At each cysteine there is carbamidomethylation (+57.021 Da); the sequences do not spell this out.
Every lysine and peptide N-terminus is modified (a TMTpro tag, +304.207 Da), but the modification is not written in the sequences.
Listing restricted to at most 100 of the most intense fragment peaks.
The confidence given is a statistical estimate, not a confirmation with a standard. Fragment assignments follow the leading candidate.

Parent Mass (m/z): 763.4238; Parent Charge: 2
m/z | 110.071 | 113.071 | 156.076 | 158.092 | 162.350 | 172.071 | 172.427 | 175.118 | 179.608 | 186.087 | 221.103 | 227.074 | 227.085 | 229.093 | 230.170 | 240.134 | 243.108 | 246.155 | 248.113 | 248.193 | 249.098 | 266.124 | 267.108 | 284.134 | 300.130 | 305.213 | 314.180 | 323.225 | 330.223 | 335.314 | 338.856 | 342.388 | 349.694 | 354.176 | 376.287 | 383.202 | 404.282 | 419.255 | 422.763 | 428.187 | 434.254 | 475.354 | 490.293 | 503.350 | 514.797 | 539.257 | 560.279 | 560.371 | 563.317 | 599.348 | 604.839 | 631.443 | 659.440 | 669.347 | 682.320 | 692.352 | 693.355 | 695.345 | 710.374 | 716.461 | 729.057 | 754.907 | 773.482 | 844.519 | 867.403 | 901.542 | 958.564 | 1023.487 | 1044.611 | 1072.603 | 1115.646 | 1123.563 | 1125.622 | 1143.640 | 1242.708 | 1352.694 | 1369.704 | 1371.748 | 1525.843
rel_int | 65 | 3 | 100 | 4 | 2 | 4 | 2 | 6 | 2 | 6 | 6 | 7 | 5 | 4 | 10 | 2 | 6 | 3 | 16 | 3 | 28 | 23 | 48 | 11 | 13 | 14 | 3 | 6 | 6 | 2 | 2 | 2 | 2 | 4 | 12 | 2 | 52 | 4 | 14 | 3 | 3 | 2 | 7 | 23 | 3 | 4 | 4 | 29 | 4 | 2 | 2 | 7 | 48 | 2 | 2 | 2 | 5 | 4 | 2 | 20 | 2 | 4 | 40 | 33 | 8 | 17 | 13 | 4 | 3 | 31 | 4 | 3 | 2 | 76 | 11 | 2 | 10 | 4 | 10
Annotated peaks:
110.071  immonium H
156.076  y_1+
158.092  internal NA-CO
172.071  internal GN
186.087  internal NA
229.093  internal GGN
243.108  internal GNA
266.124  y_2-H2O+
267.108  y_2-NH3+
284.134  y_2+
300.130  internal AGGN
305.213  whole tag
376.287  a_1+
383.202  y_3+
404.282  b_1+
475.354  a_2+
503.350  b_2+
560.371  b_3+
631.443  a_4+
659.440  b_4+
682.320  y_7+
716.461  b_5+
754.907  prec-NH3++
773.482  b_6+
844.519  b_7+
867.403  y_10+
901.542  b_8+
958.564  b_9+
1023.487  y_12+
1044.611  a_10+
1072.603  b_10+
1115.646  a_11+
1125.622  b_11-H2O+
1143.640  b_11+
1242.708  b_12+
1525.843  prec+
Match: VVGVGGAGGNAVQH (0.99)
Mods: only the fixed ones | Elemental formula: C59[13C]7H109N19[15N]2O20 | Monoisotopic mass: 1524.8333 Da | Precursor error: -0.2 ppm | Backbone bonds with an ion: 13 of 13 | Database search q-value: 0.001 | Cleavage: one end was not made by the enzyme

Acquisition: The enzyme used for digestion was trypsin. Acquisition was done on Orbitrap Exploris 480. Fragment m/z values are singly charged equivalents where a charge could be assigned, and as recorded otherwise.